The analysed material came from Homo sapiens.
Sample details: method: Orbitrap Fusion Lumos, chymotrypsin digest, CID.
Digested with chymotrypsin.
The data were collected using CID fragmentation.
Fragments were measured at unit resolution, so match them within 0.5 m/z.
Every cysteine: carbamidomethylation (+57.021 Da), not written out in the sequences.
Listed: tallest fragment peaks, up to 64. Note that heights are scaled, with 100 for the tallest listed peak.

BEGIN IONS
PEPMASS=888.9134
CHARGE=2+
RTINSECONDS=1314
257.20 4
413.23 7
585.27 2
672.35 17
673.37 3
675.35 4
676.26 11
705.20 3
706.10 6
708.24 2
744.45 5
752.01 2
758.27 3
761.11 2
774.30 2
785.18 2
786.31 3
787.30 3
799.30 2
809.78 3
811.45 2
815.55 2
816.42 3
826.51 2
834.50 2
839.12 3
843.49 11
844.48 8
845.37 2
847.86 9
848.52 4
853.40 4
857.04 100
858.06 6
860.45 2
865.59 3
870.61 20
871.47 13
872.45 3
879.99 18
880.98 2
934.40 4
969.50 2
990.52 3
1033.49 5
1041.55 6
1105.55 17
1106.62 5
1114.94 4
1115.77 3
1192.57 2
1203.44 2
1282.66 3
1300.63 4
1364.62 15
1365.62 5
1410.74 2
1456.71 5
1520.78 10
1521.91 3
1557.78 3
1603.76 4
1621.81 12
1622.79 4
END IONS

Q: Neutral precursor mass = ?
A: 1775.812 Da; that is (m/z − 1.00728) times 2.

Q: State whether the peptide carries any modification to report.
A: Yes, the peptide is modified: oxidation on M10.

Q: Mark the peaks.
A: y2 257.20, y4 413.23, y6 585.27, y7 672.35, y8 787.30, y9 934.40, y10 1033.49, y12 1203.44, y17^2 853.40, b8 744.45, b9 843.49, b10 990.52, b11 1105.55, b12 1192.57, b14 1364.62, b16 1520.78, b17 1621.81, b9-NH3 826.51, b17-H2O 1603.76, a9 815.55, p-H2O^2 879.99, y7 isotope 673.37, b9 isotope 844.48, b11 isotope 1106.62, b14 isotope 1365.62, b16 isotope 1521.91, b17 isotope 1622.79

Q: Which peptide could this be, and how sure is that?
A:
1) ASGRTTGIVM[Oxidation]DSGDGVTH | 99%